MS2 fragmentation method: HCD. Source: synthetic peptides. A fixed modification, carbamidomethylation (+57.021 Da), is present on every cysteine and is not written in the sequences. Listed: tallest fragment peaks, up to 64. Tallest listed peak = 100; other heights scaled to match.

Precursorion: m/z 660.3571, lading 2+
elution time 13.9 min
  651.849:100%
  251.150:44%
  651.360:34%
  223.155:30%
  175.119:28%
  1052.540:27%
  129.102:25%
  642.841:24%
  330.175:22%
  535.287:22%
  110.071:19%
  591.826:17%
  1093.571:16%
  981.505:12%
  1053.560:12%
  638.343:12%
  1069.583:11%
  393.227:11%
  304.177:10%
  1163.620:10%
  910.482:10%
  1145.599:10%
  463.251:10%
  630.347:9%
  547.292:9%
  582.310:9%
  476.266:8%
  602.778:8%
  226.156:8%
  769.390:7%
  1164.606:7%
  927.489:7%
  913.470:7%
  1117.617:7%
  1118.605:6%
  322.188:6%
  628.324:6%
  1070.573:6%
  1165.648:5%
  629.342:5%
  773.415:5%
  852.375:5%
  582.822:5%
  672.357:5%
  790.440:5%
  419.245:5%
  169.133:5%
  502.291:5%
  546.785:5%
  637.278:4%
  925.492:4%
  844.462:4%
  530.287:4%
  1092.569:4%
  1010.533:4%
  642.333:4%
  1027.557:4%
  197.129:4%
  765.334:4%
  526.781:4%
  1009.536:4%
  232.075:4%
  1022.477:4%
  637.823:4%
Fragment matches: y1 (175.12) | y3 (419.25) | y4 (476.27) | y7 (790.44) | y8 (927.49) | y10 (1069.58) | y10++ (535.29) | y11++ (591.83) | b2 (251.15) | b3 (322.19) | b4 (393.23) | b5 (530.29) | b8 (844.46) | b11 (1145.60) | y6-NH3 (672.36) | y7-NH3 (773.42) | y8-NH3 (910.48) | y10-NH3 (1052.54) | y10-NH3++ (526.78) | y11-H2O++ (582.82) | b3-H2O (304.18) | b10-NH3 (981.51) | a2 (223.16) | a5 (502.29) | precursor-H2O++ (651.36) | precursor-NH3++ (651.85) | imm. H (110.07)
Putative IDs:
  HLAAHTGRGPFR (confidence 99%)
Mods: none; Chemical formula: C58H90N22O14; Theoretical neutral mass: 1318.7007 Da; Precursor error: -0.8 ppm; Explained intensity: 61%; Observed mass: 1318.700 Da; Order taken from the database: T6-R8, P10-F11